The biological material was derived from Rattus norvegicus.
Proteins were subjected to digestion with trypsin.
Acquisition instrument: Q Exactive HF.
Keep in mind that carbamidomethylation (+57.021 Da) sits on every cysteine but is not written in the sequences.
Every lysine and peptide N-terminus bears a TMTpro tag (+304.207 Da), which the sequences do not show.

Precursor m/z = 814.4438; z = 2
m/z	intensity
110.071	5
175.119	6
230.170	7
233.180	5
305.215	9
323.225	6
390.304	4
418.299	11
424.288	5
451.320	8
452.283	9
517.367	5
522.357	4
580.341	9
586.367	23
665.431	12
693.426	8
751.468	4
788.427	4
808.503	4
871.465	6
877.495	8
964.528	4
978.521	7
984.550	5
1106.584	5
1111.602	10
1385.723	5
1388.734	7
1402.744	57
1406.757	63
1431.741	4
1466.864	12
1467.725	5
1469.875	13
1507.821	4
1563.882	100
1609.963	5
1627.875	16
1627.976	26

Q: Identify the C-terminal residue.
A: R (arginine).

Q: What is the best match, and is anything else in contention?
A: FQIM(ox)SDQIIGR
Confidence in the match: secure

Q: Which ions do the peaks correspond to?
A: {"175.119": "y1", "586.367": "y5", "788.427": "y7", "452.283": "b1", "580.341": "b2", "693.426": "b3", "871.465": "y8-CH4SO", "984.550": "y9-CH4SO", "978.521": "b6-CH4SO", "1106.584": "b7-CH4SO", "424.288": "a1", "665.431": "a3", "1627.875": "prec", "305.215": "intact tag"}

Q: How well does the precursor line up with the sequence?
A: The deviation from the calculated m/z of 814.4435 is +0.4 ppm.

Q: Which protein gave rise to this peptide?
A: Heat shock factor-binding protein 1 (Hsbp1, Q8K3X8), residues 27 to 37.

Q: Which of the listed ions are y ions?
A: y1, y5 and y7.